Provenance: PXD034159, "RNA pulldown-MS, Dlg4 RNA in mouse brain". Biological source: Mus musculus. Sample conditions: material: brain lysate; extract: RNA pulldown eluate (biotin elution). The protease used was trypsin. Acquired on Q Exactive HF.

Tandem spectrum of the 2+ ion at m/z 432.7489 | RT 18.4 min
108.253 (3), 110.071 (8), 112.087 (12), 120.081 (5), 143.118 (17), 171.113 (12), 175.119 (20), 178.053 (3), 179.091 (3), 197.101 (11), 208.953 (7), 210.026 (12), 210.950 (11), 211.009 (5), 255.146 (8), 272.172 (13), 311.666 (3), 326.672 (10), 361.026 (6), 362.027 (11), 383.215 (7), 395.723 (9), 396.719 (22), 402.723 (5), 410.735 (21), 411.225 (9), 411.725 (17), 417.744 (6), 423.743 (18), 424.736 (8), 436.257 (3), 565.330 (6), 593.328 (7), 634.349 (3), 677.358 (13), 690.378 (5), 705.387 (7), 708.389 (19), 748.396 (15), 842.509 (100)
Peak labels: no ion series assigned
Hits: none found
Measured neutral mass: 863.483 Da